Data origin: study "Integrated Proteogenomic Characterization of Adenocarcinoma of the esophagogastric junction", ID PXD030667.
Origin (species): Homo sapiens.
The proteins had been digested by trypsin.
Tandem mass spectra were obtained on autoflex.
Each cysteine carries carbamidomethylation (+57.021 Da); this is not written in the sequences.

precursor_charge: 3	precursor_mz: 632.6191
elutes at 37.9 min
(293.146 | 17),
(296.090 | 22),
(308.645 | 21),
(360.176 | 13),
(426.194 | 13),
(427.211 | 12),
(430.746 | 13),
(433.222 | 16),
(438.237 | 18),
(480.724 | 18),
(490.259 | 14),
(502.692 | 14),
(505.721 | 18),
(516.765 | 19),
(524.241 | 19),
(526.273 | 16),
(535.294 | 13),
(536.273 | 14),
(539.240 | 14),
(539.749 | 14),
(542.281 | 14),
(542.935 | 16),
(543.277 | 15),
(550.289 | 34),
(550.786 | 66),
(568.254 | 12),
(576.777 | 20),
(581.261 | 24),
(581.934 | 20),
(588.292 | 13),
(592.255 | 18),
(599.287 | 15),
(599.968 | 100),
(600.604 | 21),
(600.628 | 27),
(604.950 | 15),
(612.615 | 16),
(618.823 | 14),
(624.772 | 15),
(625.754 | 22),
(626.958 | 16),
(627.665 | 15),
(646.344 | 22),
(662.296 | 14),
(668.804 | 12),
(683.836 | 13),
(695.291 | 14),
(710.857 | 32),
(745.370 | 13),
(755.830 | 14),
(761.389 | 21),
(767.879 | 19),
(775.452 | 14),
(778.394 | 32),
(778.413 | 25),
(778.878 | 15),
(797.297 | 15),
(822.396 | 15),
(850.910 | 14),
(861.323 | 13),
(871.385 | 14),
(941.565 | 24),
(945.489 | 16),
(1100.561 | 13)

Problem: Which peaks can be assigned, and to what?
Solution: 502.69 (b11-H2O++), 550.29 (y11++), 568.25 (b12++), 576.78 (b13-H3PO4++), 581.26 (y17+++), 599.97 (parent-H3PO4+++), 618.82 (y12++), 625.75 (b13++), 626.96 (parent-NH3+++), 646.34 (y6), 710.86 (y14++), 745.37 (y15-H3PO4++), 761.39 (y7), 797.30 (b8), 822.40 (y17-H3PO4++), 850.91 (y18-H3PO4++), 871.39 (y17++), 945.49 (y9)

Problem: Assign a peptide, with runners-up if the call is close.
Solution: PGPGS[Phospho]PSHPGALDLDGVSR
Match probability: 0.98